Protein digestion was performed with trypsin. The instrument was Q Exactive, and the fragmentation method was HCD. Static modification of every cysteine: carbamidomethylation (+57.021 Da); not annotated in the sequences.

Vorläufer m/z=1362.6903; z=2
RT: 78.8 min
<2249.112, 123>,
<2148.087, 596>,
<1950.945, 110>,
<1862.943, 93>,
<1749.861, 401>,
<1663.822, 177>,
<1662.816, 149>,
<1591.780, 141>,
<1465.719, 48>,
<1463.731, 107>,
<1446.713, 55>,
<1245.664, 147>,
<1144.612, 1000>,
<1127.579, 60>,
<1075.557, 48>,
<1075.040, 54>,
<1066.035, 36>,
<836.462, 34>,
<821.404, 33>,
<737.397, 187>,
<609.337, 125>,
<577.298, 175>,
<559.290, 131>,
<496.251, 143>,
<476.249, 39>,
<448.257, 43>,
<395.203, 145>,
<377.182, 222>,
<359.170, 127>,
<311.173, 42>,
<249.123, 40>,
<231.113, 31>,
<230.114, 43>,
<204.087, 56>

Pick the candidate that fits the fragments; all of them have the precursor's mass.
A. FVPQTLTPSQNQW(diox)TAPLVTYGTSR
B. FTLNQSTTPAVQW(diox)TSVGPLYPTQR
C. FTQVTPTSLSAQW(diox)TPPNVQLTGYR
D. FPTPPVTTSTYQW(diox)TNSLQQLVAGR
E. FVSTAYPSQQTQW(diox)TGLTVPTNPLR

Option C. Matched b and y ions stand at 0 for A, 4 for B, 18 for C, 0 for D and 0 for E.

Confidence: 90%
Annotated peaks: 230.114 = int TQ, 231.113 = b2-H2O, 249.123 = b2, 311.173 = int PNV, 359.170 = b3-H2O, 377.182 = b3, 395.203 = y3, 448.257 = a4, 476.249 = b4, 496.251 = y4, 559.290 = b5-H2O, 577.298 = b5, 609.337 = y5, 737.397 = y6, 836.462 = y7, 1066.035 = y19-NH3++, 1127.579 = y10-NH3, 1144.612 = y10, 1245.664 = y11, 1446.713 = y12-NH3, 1463.731 = y12, 1591.780 = y13, 1662.816 = y14, 1663.822 = y14 iso1, 1749.861 = y15, 1862.943 = y16, 2148.087 = y19, 2249.112 = y20